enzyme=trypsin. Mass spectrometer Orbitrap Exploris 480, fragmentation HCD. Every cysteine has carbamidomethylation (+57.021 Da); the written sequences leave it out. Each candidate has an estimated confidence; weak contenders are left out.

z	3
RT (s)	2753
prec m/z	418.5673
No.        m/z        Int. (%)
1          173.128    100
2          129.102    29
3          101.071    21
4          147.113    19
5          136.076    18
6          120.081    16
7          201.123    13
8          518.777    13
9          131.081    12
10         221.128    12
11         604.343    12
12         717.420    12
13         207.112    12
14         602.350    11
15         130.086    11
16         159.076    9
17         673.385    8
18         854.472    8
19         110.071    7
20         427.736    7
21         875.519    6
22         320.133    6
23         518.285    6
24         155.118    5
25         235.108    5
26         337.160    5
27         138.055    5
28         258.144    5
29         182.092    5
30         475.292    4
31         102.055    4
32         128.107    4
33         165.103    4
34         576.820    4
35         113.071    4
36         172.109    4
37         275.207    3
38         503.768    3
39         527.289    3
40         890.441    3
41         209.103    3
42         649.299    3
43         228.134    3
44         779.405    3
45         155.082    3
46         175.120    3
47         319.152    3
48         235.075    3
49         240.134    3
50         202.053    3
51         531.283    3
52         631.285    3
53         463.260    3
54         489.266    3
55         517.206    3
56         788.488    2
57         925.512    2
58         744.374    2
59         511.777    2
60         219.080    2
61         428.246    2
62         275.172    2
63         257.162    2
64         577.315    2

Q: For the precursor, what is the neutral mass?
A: 1252.680 Da. Working: subtract the proton mass 1.00728 from the m/z, then multiply by 3.

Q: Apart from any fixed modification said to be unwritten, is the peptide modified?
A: No, none to report.

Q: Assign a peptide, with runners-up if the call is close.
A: TVQAHLESLQK
Chance of being right: 99%

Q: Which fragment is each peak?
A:
101.07: imm. Q
102.06: imm. E
110.07: imm. H
129.10: y(1)-H2O
130.09: y(1)-NH3
147.11: y(1)
173.13: a(2)
201.12: b(2)
209.10: AH internal
228.13: VQ internal
257.16: y(2)-H2O
258.14: y(2)-NH3
275.17: y(2)
337.16: QAH internal
427.74: y(7)²⁺
463.26: y(8)²⁺
475.29: y(4)
518.29: y(9)-H2O²⁺
518.78: y(9)-NH3²⁺
527.29: y(9)²⁺
576.82: y(10)²⁺
717.42: y(6)
779.41: b(7)
854.47: y(7)
925.51: y(8)